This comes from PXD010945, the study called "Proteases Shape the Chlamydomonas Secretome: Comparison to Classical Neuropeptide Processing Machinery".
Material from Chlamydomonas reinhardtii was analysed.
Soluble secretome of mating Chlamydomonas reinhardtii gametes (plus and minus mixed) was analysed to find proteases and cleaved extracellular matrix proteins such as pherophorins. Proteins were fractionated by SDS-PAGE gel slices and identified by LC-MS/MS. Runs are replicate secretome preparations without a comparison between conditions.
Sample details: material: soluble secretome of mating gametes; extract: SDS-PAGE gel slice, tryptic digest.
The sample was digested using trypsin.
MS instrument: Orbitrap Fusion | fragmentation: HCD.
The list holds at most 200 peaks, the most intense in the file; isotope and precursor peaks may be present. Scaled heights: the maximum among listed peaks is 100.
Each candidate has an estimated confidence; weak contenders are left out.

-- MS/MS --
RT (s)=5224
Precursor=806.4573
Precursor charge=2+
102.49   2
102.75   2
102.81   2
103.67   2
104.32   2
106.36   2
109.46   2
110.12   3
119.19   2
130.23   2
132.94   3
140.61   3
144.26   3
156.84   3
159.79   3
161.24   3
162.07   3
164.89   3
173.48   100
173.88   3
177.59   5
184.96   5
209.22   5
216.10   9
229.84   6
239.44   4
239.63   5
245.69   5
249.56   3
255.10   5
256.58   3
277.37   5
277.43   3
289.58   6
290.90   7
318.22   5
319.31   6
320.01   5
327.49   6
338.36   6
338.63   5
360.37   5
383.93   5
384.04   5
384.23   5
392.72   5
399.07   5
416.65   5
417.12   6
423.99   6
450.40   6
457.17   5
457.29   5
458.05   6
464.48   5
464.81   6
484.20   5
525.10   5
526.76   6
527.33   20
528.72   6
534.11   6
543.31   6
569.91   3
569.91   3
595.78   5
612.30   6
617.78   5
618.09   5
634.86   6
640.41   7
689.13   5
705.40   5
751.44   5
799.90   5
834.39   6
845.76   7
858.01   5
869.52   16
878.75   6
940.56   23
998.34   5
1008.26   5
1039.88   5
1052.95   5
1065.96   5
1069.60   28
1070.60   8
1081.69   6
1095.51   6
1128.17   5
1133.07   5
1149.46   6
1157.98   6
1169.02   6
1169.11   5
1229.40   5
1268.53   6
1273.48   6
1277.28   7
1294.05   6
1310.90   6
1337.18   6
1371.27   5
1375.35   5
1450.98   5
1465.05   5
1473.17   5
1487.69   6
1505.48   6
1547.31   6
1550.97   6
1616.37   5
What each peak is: y5 527.33, b5 543.31, y6 640.41, y7-NH3 751.44, y8 869.52, y9 940.56, y10 1069.60, y10+i 1070.60
Candidates:
1) ITTNIEATQIPAALR (90%)
Molecular formula: C70H122N20O23
Calculated mass: 1610.8992 Da
Error: +0.5 ppm
Species: Chlamydomonas reinhardtii